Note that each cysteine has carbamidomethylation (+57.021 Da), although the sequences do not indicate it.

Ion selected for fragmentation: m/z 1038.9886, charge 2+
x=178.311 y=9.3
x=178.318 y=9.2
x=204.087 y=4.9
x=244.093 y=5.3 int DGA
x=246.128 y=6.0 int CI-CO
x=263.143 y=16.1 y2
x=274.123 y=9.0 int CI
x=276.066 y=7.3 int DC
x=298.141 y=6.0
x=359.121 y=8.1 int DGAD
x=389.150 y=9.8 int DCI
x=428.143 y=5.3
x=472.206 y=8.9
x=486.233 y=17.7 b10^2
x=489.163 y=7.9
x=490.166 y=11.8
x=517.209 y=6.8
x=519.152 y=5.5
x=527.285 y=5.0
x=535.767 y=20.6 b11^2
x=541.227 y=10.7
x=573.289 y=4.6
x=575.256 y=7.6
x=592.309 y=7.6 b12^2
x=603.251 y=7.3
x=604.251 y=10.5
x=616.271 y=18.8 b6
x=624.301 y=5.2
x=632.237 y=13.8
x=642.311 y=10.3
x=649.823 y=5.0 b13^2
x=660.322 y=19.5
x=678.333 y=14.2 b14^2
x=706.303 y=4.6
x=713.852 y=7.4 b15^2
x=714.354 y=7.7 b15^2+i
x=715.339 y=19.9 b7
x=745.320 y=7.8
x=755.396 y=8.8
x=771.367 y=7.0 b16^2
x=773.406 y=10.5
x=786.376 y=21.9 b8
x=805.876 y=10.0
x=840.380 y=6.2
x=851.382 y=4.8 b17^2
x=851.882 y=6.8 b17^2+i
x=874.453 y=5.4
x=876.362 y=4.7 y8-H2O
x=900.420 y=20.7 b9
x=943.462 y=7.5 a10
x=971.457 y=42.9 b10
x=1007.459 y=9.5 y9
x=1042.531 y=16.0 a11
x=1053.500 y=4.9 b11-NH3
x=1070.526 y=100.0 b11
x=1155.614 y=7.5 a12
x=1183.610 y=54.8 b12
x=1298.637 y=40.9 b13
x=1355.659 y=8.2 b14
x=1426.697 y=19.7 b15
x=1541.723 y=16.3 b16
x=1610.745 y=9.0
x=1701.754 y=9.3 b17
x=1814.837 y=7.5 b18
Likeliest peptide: RAEGSDVANAVLDGADCIML (0.99)
Modified residues: only the fixed ones
Calculated monoisotopic mass: 2075.9616 Da
Precursor mass error: +0.5 ppm
Intensity explained: 72%
Protein match: Pyruvate kinase PKM (PKM, P14618)
Protein's organism: Homo sapiens
Cleavage: one end was not made by the enzyme
Residues the ladder does not order: R1-D6, M19-L20

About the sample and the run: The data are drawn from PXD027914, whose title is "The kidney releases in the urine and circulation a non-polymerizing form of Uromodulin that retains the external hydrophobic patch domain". This one is from Homo sapiens. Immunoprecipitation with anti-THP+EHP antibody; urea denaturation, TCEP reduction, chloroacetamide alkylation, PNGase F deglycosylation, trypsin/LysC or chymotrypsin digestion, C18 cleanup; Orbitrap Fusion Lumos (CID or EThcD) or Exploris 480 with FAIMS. Conditions of this sample: method: Orbitrap Fusion Lumos, chymotrypsin digest, EThcD. Proteins were digested with chymotrypsin. Fragmentation technique: HCD.